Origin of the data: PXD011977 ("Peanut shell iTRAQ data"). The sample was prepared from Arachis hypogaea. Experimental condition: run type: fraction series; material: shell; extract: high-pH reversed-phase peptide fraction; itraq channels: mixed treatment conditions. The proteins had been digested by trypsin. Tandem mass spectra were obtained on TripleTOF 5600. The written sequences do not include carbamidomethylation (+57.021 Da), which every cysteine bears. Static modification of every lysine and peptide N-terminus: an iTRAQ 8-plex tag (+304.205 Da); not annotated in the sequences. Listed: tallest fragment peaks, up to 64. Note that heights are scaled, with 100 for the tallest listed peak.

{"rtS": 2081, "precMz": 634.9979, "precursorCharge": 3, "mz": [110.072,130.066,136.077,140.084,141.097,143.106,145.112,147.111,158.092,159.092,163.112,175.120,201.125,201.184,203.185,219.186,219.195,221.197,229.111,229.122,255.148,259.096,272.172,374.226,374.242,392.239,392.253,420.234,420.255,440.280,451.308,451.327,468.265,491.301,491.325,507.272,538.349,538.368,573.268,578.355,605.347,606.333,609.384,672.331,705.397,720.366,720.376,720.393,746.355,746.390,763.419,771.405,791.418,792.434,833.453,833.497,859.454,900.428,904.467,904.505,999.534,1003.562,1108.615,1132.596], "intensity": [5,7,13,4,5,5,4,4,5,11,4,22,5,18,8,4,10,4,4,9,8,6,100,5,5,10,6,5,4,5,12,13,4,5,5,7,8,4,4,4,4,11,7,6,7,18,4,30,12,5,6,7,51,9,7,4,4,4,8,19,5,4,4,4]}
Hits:
- SVNDAIVEVVEGDPR (0.99)
Modified residues: only the fixed ones | Calculated monoisotopic mass: 1902.0001 Da | Share of listed intensity explained: 42% | Bonds covered: 11 of 14 | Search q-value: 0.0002 | Observed mass: 1901.972 Da
Assigned peaks: 175.120 [y1], 272.172 [y2], 573.268 [y5], 672.331 [y6], 771.405 [y7], 900.428 [y8], 392.239 [b1], 605.347 [b3], 720.376 [b4], 791.418 [b5], 904.505 [b6], 1003.562 [b7], 1132.596 [b8], 158.092 [y1-NH3], 255.148 [y2-NH3], 763.419 [a5]